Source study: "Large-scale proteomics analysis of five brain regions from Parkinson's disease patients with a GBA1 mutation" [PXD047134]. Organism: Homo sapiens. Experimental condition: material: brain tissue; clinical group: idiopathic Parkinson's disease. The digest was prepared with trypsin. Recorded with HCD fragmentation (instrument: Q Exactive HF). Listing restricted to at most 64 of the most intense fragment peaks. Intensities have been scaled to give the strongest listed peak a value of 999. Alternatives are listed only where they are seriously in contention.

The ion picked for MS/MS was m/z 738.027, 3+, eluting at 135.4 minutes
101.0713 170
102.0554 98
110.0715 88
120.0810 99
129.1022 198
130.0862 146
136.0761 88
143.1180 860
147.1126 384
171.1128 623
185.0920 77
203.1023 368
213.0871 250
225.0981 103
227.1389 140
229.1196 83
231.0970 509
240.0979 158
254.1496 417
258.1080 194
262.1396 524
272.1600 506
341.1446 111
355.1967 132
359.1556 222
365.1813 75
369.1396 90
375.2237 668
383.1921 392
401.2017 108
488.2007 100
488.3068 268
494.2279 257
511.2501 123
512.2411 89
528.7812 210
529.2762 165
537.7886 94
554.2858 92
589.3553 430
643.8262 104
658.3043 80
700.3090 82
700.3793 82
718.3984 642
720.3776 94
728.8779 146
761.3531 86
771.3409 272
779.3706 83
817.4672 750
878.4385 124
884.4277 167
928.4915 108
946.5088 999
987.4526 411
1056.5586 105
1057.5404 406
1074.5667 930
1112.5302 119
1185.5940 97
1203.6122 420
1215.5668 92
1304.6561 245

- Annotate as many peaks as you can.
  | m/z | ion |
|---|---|
| 101.0713 | Q immonium |
| 102.0554 | E immonium |
| 110.0715 | H immonium |
| 120.0810 | F immonium |
| 129.1022 | y1-H2O |
| 130.0862 | y1-NH3 |
| 136.0761 | Y immonium |
| 147.1126 | y1 |
| 225.0981 | b2 |
| 494.2279 | y8^2 |
| 700.3090 | b6 |
| 761.3531 | y6 |
| 771.3409 | b7 |
| 884.4277 | b8 |
| 987.4526 | y8 |
| 1112.5302 | b10 |
| 1215.5668 | y10 |
| 1304.6561 | b12-H2O |

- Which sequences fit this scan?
  SHNDFVAILDLPEGEHQYK
ID confidence: almost certain, 99%
Probable co-eluting peptide: GLTEQEVETILDK/2 at m/z 737.89, with b2 171.1128, y2 262.1396, b3 272.1600, y3 375.2237, b4 401.2017, y4 488.3068, y5 589.3553, b6 658.3043, y6 718.3984, y7 817.4672, y8 946.5088, y9 1074.5667, y10 1203.6122